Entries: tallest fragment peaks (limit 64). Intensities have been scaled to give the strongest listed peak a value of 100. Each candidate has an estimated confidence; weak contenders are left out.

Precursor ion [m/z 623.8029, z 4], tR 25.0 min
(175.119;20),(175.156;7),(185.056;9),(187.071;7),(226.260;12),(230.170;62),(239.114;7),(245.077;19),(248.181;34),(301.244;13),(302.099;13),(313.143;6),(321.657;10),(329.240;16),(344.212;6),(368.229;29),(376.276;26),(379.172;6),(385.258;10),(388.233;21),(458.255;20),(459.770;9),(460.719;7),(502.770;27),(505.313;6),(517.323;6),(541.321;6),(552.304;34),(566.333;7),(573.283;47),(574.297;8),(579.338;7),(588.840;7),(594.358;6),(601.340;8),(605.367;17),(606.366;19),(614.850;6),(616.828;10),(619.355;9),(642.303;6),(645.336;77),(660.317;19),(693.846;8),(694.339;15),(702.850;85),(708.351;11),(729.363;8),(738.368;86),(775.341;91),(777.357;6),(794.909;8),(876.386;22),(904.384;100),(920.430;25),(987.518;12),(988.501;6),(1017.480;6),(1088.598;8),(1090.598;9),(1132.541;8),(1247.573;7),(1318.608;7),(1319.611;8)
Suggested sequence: (+229.16)-GGNDSDELAN(+0.98)GEVGGDRNEK(+229.16) (confidence 99%)
Elemental formula: C94[13C]8H164N28[15N]2O42
Calculated mass: 2491.1828 Da
Mass error: -0.1 ppm
Explained intensity: 67%
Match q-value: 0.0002
Protein: Transport and Golgi organization protein 1 homolog (MIA3, Q5JRA6)
Peak annotations: 904.38 [b7+]; 775.34 [b6+]; 738.37 [y12++]; 702.85 [y11++]; 645.34 [y10++]; 230.17 [whole tag]; 573.28 [b4+]; 552.30 [y8++]; 502.77 [y7++]; 376.28 [y1+]; 876.39 [a7+]; 388.23 [y4++]; 458.26 [b3+]; 660.32 [b5+]; 245.08 [int DE]; 694.34 [y11-NH3++]; 302.10 [int N(+0.98)GE]; 616.83 [y9++]; 619.36 [y3+]; 794.91 [y13++]; 729.36 [y12-H2O++]; 693.85 [y11-H2O++]; 187.07 [int AN(+0.98)]; 344.21 [b2+]; 505.31 [y2+]; 642.30 [b5-H2O+]

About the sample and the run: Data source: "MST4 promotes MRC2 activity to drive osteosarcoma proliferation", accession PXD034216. Sample source (organism): Homo sapiens. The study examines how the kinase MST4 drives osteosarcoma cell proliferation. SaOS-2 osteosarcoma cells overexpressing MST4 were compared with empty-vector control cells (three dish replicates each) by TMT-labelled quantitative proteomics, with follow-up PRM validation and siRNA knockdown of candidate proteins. Experimental condition: strain: SaOS-2; material: osteosarcoma cells; tmt mix: MST4 overexpression and empty vector control, three replicates each. The sample was digested using trypsin. The instrument was Orbitrap Fusion, and the fragmentation method was HCD.